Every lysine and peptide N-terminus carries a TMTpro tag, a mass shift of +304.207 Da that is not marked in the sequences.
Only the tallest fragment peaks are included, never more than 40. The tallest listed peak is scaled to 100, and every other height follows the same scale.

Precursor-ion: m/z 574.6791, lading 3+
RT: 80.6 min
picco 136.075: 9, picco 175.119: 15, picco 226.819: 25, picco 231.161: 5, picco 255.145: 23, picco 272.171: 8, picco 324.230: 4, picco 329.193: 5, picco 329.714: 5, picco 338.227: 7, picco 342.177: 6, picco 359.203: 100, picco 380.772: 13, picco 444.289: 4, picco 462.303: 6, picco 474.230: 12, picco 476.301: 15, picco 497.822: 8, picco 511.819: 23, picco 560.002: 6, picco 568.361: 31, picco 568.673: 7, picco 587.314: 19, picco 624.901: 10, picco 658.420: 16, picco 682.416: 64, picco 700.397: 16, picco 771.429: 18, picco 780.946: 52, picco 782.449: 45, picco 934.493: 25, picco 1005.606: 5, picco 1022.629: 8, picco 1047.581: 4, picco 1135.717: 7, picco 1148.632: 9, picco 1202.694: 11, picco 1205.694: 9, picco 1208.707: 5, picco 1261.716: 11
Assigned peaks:
y(1) +R	175.119
y(2) +P	272.171
y(3) +S	359.203
y(4) +D	474.230
y(5) +L	587.314
y(6) +L	700.397
y(7) +A	771.429
y(8) +Y	934.493
y(9) +I	1047.581
y(10) +T	1148.632
y(11) +L	1261.716
b(1)++ +R	231.161
b(3)++ +LT	338.227
b(5)++ +IY	476.301
b(6) +A	1022.629
b(6)++	511.819
b(7) +L	1135.717
b(7)++	568.361
b(8)++ +L	624.901
b(9)++ +D	682.416
y(2)-NH3	255.145
y(3)-NH3	342.177
b(3)-NH3	658.420
b(3)-NH3++	329.714
b(6)-NH3	1005.606
precursor-H2O+++	568.673
imm(Y)	136.075
Match: RLTIYALLDSPR, probability 99%
Modifications: only the fixed ones; Mass error: -0.3 ppm; Cleavages seen: 11 of 11; Order not fixed by the main ion series: none

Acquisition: The sample was digested using trypsin. The mass spectrometer used for acquisition was Orbitrap Fusion Lumos.